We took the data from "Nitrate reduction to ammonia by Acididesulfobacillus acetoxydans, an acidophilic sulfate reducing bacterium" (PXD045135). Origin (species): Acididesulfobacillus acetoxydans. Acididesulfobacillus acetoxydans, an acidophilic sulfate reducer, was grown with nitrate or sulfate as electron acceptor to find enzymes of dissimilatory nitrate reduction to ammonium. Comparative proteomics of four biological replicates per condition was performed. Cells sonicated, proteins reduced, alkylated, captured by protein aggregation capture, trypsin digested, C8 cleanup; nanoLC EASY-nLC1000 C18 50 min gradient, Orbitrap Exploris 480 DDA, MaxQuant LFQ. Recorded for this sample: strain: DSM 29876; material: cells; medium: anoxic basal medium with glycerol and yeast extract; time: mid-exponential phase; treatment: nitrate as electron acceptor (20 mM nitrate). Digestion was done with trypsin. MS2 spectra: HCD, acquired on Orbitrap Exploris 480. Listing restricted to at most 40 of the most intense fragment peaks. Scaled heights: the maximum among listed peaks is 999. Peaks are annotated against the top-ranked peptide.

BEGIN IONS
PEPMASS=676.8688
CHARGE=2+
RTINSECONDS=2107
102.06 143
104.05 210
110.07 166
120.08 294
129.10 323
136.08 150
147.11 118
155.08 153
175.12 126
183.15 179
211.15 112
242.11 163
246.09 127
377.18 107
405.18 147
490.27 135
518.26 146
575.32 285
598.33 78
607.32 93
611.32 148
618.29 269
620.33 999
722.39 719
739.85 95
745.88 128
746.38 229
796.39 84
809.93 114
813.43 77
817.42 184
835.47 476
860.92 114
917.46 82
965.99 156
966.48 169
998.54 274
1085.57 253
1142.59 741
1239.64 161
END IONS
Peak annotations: {"y1 +R": 175.12, "y5": 575.32, "y6 +F": 722.39, "y7 +L": 835.47, "y8 +Y": 998.54, "y9 +S": 1085.57, "y10 +G": 1142.59, "y11 +P": 1239.64, "y11++": 620.33, "b2 +LP": 211.15, "b5 +GSY": 518.26, "y11-H2O++": 611.32, "a2": 183.15, "a5": 490.27, "int. PG": 155.08, "int. PGS": 242.11, "int. PGSY": 405.18, "Imm-E": 102.06, "Imm-F": 120.08, "Imm-Y": 136.08}
Candidates, best first:
  LPGSYLFSEIAR - very high, 99%
Modified residues: none | Theoretical neutral mass: 1351.7136 Da | Error: +7.0 ppm | Explained intensity: 67% | Bond coverage: 8 of 11 | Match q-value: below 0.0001 | Source protein: LL-diaminopimelate aminotransferase (dapL, A0A8S0WVK0) | Location: 11-22 | Taxon: Acididesulfobacillus acetoxydans | Observed mass: 1351.723 Da | Stretches of unproven order: S8-A11